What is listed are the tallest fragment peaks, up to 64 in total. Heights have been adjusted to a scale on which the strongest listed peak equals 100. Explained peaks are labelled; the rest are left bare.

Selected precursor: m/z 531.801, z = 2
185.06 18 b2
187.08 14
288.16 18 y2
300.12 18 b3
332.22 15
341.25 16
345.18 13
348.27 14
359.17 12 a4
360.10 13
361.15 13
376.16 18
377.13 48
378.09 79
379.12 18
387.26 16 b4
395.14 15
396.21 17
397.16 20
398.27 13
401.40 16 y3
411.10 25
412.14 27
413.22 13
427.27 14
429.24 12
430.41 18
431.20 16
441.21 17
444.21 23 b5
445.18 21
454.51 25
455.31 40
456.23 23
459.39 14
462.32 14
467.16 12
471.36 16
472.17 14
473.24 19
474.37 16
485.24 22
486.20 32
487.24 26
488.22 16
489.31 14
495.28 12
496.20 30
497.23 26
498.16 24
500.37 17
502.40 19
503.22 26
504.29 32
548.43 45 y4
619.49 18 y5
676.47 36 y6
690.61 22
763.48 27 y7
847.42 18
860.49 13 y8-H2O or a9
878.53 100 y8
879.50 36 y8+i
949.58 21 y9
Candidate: IADSGAFIIR
Probability correct: 99%
Modifications: none; Formula: C48H79N13O14; Monoisotopic mass: 1061.5869 Da; Bond coverage: 8 of 9; Protein match: Mucin-associated surface protein (MASP) (TCDM_01989, V5BN56); Protein positions: 51-60; Taxon: Trypanosoma cruzi

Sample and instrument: Taxon: Trypanosoma cruzi Dm28c. Conditions of this sample: strain: Dm28c; genotype: wild type. The protein sample was treated with trypsin for digestion. Acquired on LTQ Orbitrap XL ETD. Fragment m/z values are accurate only to about 0.5.